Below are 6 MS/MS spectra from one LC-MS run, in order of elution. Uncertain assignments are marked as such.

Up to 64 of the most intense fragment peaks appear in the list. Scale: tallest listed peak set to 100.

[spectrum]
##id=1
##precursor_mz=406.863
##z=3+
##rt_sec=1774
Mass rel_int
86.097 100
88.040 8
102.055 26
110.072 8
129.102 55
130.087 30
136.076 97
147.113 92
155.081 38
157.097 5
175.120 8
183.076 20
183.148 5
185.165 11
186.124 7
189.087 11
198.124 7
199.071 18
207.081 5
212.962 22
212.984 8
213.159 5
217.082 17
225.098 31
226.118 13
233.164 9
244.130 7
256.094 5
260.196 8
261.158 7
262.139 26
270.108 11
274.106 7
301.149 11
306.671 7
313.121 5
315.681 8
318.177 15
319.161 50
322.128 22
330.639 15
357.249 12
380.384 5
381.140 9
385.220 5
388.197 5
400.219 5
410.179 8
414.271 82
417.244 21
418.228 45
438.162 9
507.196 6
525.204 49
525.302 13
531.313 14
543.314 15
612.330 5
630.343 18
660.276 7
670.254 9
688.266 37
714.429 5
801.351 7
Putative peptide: SHGQDYLVGN(+0.98)K
Estimated confidence: near certain
Also possible: none
Peak assignments: immonium L/I (86.097); immonium Y (136.076); y1 (147.113); y1-H2O (129.102); y3 (319.161); b5 (525.204); y4 (418.228); b6 (688.266); b2 (225.098); y1-NH3 (130.087); y2 (262.139); y5 (531.313); int(LV-CO) (185.165); y3-H2O (301.149); b6-H2O (670.254); immonium D (88.040); immonium H (110.072); b4 (410.179); b7 (801.351); y2-H2O (244.130); a6 (660.276); b5-H2O (507.196); y4-H2O (400.219); int(LV) (213.159); int(VG) (157.097)

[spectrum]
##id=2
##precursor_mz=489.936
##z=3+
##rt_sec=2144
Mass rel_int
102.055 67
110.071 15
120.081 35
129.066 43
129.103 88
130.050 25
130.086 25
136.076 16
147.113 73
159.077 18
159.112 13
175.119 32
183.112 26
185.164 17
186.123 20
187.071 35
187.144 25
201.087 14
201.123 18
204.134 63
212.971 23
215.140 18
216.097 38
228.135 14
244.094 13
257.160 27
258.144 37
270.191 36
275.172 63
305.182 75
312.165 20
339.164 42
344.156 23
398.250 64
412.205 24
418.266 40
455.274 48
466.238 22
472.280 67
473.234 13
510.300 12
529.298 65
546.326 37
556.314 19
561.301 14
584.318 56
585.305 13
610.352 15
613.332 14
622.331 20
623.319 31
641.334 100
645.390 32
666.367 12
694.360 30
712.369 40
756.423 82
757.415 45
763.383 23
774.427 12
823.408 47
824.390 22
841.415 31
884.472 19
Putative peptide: RLQGEGAE(-18.01)VQLTGK
Estimated confidence: very likely
Also possible: none
Peak assignments: b6 (641.334); y1-H2O (129.103); y7 (756.423); y3 (305.182); y1 (147.113); immonium E (102.055); y5-NH3 (529.298); b3 (398.250); y2 (204.134); b5 (584.318); b4 (455.274); b8 (823.408); int(GA) (129.066); int(E(-18.01)VQ) (339.164); y4 (418.266); b7 (712.369); y5 (546.326); b2 (270.191); int(GE) (187.071); y6 (645.390); b6-H2O (623.319); b7-H2O (694.360); y1-NH3 (130.086); int(LT-CO) (187.144); b8^2 (412.205); y2-H2O (186.123); b6-H2O^2 (312.165); y9 (884.472); y4-NH3^2 (201.123); int(LT) (215.140); int(TG) (159.077); int(VQ) (228.135); int(GEG) (244.094)

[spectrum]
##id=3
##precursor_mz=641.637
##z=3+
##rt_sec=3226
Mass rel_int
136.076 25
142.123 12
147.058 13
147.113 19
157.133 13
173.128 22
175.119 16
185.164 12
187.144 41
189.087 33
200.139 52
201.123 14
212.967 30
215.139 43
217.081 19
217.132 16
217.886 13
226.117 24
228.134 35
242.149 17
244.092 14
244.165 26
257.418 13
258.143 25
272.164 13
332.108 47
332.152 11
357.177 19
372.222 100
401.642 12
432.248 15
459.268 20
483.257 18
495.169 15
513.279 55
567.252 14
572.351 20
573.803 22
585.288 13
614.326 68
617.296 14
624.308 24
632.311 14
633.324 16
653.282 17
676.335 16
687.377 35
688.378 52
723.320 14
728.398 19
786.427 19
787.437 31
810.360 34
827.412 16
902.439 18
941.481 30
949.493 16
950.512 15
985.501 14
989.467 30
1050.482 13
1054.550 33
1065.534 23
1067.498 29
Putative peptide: LDQASSSPFSC(+71.04)NLEPQK with an M+1 precursor
Estimated confidence: very likely
Also possible: none
Peak assignments: y3 (372.222); y8 (989.467); y2-NH3 (258.143); y6 (728.398); y1 (147.113); b3 (357.177); y7 (902.439); y4-H2O (483.257); a2 (201.123); y10^2 (617.296)

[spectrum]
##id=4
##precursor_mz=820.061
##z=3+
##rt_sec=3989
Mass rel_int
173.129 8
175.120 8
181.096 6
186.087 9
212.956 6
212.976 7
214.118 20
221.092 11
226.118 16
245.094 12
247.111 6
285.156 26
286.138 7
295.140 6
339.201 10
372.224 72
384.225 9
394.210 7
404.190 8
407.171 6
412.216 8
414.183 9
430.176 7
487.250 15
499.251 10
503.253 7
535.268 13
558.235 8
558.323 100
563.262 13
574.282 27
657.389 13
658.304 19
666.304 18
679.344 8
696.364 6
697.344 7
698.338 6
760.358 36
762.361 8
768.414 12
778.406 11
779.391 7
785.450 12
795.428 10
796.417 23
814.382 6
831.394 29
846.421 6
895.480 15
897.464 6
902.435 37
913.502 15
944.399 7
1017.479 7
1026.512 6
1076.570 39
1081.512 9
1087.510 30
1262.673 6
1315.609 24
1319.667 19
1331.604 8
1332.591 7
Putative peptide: VNAVN(+0.98)PTVVMTPM(+15.99)GQAAWSDPQK
Estimated confidence: likely
Also possible: VNAVN(+0.98)PTVVM(+15.99)TPMGQAAWSDPQK (long shot)
Positional isomers that this scan does not fully resolve.
Peak assignments (top candidate): y3 (372.224); y8 (902.435); y6 (760.358); y10 (1087.510); y7 (831.394); y5 (574.282); b3 (285.156); b8 (796.417); b2 (214.118); y12^2 (666.304); int(PQ) (226.118); b9 (895.480); y4 (487.250); int(PM(+15.99)) (245.094); b8-H2O (778.406); b5 (499.251); int(NA) (186.087); b4 (384.225); y12 (1331.604); b7-H2O (679.344); b8-NH3 (779.391); int(AVN(+0.98)) (286.138); int(PM(+15.99)GQ) (430.176); b7 (697.344); b10 (1026.512); p-NH3^3 (814.382)

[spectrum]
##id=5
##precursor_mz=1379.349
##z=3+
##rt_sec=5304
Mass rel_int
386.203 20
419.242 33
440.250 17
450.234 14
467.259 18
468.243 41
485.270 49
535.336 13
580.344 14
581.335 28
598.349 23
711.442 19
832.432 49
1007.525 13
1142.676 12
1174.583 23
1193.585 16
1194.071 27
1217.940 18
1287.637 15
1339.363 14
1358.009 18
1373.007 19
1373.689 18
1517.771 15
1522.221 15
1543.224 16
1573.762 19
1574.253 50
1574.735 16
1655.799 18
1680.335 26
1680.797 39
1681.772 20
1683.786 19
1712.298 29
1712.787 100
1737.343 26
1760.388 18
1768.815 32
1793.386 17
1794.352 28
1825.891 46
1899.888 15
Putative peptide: SLANVILGGYGTTSTAGGKPM(+15.99)EISGTHTEIN(+0.98)LDNAIDMIR with an M+1 precursor
Estimated confidence: long shot
Also possible: SLANVILGGYGTTSTAGGKPM(+15.99)EISGTHTEINLDNAIDMIR with an M+2 precursor (long shot)
Either deamidation, or the instrument picked a heavier isotope.
Peak assignments (top candidate): y33^2 (1712.787); y30^2 (1574.253); b5 (485.270); y7 (832.432); y35^2 (1825.891); b5-NH3 (468.243); y33-CH4SO^2 (1680.797); y3 (419.242); b6-NH3 (581.335); y21^2 (1194.071); b6 (598.349); b4 (386.203); b7 (711.442); p-H2O^3 (1373.007); y14 (1655.799); b5-H2O (467.259); b6-H2O (580.344)

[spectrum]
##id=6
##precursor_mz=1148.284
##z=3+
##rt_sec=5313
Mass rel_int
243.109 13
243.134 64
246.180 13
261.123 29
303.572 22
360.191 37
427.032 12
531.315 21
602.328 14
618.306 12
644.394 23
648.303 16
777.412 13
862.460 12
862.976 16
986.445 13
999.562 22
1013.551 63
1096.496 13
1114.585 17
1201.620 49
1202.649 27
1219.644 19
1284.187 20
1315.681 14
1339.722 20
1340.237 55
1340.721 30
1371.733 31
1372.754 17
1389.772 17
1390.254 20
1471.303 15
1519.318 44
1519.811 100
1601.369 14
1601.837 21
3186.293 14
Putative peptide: EIYPYVIQELRPTLNELGISTPE(+14.02)ELGLDKV
Estimated confidence: long shot
Also possible: EIYPYVIQELRPTLNELGISTPEE(+14.02)LGLDKV (long shot)
Positional isomers that this scan does not fully resolve.
Peak assignments (top candidate): y27^2 13C (1519.811); b2 (243.134); y9 (1013.551); y11 (1201.620); y27^2 (1519.318); int(PYV) (360.191); y13 (1371.733); y6 (644.394); y5 (531.315); y24^2 (1339.722); y10 (1114.585); b5-H2O (648.303); y2 (246.180)

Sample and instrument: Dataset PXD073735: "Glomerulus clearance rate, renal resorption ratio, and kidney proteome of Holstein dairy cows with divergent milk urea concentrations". The sample analysed here came from Bos taurus. Enzyme used for proteolysis: trypsin. Spectra were acquired on Q Exactive HF.